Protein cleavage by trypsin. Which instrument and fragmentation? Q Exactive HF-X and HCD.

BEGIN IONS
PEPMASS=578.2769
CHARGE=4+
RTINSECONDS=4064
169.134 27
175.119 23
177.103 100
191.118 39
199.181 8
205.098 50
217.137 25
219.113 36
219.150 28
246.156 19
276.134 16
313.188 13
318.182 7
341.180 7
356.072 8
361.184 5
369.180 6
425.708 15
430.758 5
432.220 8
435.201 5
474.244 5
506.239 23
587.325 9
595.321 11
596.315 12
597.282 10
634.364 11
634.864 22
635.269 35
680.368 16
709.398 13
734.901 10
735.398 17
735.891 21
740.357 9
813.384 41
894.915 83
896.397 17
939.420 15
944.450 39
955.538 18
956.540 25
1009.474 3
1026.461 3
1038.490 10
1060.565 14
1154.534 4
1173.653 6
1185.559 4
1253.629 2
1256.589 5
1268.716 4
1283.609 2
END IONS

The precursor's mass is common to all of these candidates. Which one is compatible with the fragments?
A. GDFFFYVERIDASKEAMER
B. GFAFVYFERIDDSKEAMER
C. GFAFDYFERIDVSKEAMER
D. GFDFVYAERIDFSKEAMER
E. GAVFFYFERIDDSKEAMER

B. b and y ions that find a matching peak: 4 for A, 10 for B, 7 for C, 5 for D and 7 for E.

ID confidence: 99%
Ions assigned:
mz,ion
177.103,a(2)
894.915,y(14)++
205.098,b(2)
813.384,y(13)++
191.118,internal FA-CO
944.450,y(15)++
219.113,internal FA
506.239,y(4)
175.119,y(1)
276.134,b(3)
425.708,y(7)++
597.282,y(10)++
318.182,internal AFV
435.201,y(3)
1009.474,y(16)-NH3++